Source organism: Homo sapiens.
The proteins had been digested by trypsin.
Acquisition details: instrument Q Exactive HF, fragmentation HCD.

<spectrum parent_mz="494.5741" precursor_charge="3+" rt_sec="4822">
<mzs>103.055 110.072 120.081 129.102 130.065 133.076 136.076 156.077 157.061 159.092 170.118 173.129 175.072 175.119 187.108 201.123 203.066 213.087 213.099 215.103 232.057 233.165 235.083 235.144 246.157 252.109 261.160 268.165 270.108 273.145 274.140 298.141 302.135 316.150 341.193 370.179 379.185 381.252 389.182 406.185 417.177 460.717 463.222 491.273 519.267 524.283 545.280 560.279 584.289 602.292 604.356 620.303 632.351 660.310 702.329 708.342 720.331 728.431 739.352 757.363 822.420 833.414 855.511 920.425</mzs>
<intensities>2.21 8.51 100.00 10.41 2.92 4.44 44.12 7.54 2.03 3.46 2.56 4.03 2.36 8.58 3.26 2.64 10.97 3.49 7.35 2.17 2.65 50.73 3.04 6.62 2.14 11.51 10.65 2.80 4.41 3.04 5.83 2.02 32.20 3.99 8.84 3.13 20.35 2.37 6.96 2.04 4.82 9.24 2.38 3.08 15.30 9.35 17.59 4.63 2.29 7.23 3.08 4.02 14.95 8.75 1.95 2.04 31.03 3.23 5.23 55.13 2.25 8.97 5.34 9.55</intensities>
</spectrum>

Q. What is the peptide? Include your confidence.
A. FLSDVYPDGFKGH
Reliability: 99%

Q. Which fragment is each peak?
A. 110.072 imm(H), 120.081 imm(F), 136.076 imm(Y), 156.077 y1, 173.129 internal LS-CO, 175.072 internal SD-CO, 187.108 internal DV-CO, 201.123 internal LS, 203.066 internal SD, 213.087 internal PD, 213.099 y2, 215.103 internal DV, 233.165 a2, 261.160 b2, 270.108 internal PDG, 273.145 y5^2, 298.141 internal LSD-H2O, 302.135 internal SDV, 316.150 internal LSD, 341.193 y3, 370.179 y7-H2O^2, 379.185 y7^2, 417.177 internal PDGF, 460.717 y8^2, 463.222 b4, 545.280 y5, 602.292 internal PDGFKG, 660.310 y6, 739.352 y7-H2O, 757.363 y7, 920.425 y8

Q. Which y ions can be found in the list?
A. y1, y2, y3, y5, y6, y7 and y8.